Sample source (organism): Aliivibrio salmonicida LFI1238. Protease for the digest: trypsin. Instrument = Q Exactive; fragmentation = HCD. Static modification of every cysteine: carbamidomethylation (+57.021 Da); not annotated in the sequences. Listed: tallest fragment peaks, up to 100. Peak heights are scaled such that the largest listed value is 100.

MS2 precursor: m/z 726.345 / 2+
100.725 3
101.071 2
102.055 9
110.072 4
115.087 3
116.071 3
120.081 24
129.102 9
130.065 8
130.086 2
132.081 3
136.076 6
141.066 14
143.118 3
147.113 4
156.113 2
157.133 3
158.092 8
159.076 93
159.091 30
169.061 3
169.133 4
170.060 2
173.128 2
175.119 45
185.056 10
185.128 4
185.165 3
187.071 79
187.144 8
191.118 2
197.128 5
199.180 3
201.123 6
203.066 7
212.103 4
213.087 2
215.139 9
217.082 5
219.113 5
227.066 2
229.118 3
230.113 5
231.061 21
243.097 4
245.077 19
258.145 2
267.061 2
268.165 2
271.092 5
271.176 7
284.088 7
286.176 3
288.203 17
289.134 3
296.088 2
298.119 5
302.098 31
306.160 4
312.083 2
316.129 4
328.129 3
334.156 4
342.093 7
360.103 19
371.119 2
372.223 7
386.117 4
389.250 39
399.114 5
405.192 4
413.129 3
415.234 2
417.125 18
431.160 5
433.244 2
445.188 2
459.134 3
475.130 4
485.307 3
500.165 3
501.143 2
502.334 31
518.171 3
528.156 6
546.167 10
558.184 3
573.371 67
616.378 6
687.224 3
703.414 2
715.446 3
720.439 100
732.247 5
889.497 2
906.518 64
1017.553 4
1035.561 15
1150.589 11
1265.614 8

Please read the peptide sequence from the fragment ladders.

For precursor m/z 726.345 and charge 2+: neutral mass 1450.675 Da.

Series: y; read from: C-terminus; start: water plus a proton (19.018):
y1 175.119: +156.101 = R
y2 288.203: +113.084 = L/I
y3 389.250: +101.047 = T
y4 502.334: +113.084 = L/I
y5 573.371: +71.037 = A
y6 720.439: +147.068 = F
y7 906.518: +186.079 = W
y8 1035.561: +129.043 = E
y9 1150.589: +115.028 = D
y10 1265.614: +115.025 = D
Gap from the last y ion to MH+: 186.07 = possibly W, or A + D, or E + G (order not shown)

Reading the b ions from the N-terminus, with a proton (1.007) as the start:
b(n) 187.071: +186.064 = possibly W, or A + D, or E + G (order not shown)
b(n) 302.098: +115.027 = D
b(n) 417.125: +115.027 = D
b(n) 546.167: +129.042 = E
b(n) 732.247: +186.080 = W

Reading, N- to C-terminus: <186.064>DDEWFALTLR (unresolved stretches are given as masses). L = Leu or Ile.

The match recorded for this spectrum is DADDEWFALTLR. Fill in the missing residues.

Gap 186.064 -> DA (186.064)
Total: 1450.673 Da calculated, 1450.675 Da from the precursor.

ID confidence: high, 99%
Assigned peaks:
102.055,E immonium
120.081,F immonium
157.133,internal-AL-CO
158.092,y1-NH3
159.076,a2
159.091,W immonium
169.061,b2-H2O
175.119,y1
185.128,internal-AL
187.071,b2
187.144,internal-LT-CO
191.118,internal-FA-CO
197.128,internal-LT-H2O
203.066,internal-DD-CO
215.139,internal-LT
217.082,internal-DE-CO
219.113,internal-FA
227.066,internal-DE-H2O
231.061,internal-DD
245.077,internal-DE
268.165,internal-ALT-H2O
271.176,y2-NH3
284.088,b3-H2O
286.176,internal-ALT
288.203,y2
298.119,internal-EW-H2O
302.098,b3
306.160,internal-WF-CO
316.129,internal-EW
334.156,internal-WF
342.093,internal-DDE-H2O
360.103,internal-DDE
372.223,y3-NH3
389.250,y3
399.114,b4-H2O
405.192,internal-WFA
417.125,b4
433.244,internal-FALT
485.307,y4-NH3
502.334,y4
518.171,a5
528.156,b5-H2O
546.167,b5
573.371,y5
703.414,y6-NH3
720.439,y6
732.247,b6
889.497,y7-NH3
906.518,y7
1017.553,y8-H2O
1035.561,y8
1150.589,y9
1265.614,y10